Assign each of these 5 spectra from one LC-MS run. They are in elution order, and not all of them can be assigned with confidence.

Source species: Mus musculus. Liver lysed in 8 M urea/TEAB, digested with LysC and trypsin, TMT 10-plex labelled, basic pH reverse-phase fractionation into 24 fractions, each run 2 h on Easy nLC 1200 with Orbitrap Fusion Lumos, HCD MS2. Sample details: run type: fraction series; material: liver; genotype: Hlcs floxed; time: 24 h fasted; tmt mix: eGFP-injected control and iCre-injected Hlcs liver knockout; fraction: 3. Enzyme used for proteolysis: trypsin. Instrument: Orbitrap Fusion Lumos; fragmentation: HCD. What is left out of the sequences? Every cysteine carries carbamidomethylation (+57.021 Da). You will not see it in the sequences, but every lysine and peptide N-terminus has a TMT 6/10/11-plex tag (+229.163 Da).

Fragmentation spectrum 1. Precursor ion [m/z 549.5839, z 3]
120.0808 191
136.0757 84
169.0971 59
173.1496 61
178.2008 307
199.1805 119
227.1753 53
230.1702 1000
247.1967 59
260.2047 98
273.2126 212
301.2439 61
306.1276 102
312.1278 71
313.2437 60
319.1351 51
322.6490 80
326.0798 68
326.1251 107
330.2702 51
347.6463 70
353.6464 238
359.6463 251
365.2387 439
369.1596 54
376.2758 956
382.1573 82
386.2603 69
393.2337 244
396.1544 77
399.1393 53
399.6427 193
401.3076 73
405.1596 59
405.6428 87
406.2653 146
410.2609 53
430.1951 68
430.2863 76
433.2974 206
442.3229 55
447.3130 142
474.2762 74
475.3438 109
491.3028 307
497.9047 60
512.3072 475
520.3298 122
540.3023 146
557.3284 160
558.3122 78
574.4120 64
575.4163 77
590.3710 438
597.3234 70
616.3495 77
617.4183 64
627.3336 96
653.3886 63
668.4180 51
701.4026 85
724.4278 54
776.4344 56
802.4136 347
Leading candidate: no confident match

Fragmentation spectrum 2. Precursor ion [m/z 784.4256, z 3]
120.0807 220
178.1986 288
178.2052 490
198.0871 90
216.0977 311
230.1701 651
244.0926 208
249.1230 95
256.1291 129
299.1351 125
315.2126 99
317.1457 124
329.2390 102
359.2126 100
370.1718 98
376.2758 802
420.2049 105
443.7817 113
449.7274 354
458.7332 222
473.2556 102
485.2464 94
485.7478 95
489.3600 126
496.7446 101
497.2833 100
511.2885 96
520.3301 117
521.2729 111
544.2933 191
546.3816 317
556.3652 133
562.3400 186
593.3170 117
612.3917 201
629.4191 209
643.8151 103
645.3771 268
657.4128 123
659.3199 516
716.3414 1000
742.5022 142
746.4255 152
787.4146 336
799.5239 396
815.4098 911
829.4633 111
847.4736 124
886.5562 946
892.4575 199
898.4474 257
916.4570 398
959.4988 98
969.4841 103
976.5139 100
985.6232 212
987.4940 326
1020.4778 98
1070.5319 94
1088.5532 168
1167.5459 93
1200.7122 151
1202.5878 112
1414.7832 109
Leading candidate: not identified

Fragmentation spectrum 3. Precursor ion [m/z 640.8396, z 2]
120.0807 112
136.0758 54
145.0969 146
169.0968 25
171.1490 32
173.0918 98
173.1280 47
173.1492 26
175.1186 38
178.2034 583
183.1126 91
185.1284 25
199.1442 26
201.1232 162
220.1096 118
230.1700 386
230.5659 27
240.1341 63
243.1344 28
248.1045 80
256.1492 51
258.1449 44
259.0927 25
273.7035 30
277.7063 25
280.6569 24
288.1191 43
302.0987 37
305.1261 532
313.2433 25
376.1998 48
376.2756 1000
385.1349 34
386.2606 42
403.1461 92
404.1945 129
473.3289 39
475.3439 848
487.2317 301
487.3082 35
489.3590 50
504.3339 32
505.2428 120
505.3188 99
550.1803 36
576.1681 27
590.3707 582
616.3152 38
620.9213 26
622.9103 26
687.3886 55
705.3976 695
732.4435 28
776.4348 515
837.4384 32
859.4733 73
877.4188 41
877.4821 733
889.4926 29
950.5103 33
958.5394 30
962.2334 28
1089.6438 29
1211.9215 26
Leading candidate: no reliable match

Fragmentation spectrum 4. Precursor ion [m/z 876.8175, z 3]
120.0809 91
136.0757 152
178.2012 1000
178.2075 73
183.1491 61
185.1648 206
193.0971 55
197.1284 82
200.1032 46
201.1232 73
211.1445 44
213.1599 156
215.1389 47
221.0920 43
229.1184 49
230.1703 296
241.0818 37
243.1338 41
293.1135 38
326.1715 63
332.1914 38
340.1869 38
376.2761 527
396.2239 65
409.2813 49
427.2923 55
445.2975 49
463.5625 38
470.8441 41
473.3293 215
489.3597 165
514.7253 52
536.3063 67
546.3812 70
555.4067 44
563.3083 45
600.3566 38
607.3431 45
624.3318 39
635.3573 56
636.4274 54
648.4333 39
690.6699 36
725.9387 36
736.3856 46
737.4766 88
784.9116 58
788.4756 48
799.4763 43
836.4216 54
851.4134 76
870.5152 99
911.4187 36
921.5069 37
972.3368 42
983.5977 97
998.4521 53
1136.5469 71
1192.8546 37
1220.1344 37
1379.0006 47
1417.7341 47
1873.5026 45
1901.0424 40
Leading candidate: no peptide assigned

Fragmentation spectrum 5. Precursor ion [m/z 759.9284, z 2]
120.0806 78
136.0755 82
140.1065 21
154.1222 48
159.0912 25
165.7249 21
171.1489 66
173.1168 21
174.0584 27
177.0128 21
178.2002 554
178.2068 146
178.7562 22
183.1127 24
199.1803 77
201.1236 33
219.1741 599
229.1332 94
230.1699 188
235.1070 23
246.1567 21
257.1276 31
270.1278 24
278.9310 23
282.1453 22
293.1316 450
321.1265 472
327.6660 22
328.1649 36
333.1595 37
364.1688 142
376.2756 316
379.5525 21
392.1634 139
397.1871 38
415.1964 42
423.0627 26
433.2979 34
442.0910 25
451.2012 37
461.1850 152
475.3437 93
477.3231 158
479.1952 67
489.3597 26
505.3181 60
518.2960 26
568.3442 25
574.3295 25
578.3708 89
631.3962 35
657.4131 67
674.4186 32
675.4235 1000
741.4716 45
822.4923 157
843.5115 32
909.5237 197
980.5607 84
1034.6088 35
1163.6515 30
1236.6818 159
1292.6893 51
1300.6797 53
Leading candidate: no confident match